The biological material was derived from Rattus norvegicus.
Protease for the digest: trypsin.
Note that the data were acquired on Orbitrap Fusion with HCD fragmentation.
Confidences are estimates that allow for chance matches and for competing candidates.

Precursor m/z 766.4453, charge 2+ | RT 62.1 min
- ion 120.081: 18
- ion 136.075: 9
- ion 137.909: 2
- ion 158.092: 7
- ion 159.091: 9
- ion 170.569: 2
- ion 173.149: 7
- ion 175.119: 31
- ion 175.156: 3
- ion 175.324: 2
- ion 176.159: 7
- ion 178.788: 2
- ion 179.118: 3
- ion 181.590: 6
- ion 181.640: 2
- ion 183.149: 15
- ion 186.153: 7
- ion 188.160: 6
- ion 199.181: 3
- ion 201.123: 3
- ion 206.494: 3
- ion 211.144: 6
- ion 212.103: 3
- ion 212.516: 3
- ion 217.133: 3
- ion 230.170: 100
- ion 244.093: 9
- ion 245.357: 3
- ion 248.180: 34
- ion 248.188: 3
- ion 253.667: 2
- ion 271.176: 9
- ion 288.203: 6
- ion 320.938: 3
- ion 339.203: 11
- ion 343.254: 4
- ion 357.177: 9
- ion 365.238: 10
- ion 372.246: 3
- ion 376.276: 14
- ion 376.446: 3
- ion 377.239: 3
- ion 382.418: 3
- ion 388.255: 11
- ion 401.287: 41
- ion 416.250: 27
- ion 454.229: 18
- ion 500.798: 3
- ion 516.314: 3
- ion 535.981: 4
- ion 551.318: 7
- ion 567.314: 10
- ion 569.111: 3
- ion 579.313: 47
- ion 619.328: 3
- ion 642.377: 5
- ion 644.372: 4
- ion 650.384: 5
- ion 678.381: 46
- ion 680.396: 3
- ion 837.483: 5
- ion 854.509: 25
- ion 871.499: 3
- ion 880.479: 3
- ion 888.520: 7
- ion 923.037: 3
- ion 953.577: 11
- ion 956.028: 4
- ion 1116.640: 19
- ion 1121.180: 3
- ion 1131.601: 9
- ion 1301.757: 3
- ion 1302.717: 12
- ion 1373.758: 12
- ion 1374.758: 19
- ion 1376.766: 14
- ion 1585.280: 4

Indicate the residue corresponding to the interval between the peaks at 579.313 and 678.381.
That is a gap of 99.068, so it matches valine (V) (residue mass 99.068).

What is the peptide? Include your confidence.
(+229.16)-WYVPIQDLLR 99%

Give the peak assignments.
136.075 = immonium Y; 158.092 = y1-17; 159.091 = immonium W; 175.119 = y1; 183.149 = internal PI-28; 211.144 = internal PI; 230.170 = cleaved tag; 244.093 = internal QD; 271.176 = y2-17; 288.203 = y2; 339.203 = internal PIQ; 357.177 = internal IQD; 388.255 = a1; 401.287 = y3; 416.250 = b1; 454.229 = internal PIQD; 516.314 = y4; 551.318 = a2; 567.314 = internal PIQDL; 579.313 = b2; 644.372 = y5; 650.384 = a3; 678.381 = b3; 680.396 = internal PIQDLL; 837.483 = y7-17; 854.509 = y7; 888.520 = b5; 953.577 = y8; 1116.640 = y9; 1131.601 = b7

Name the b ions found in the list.
b1, b2, b3, b5 and b7.

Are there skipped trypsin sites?
The peptide contains none.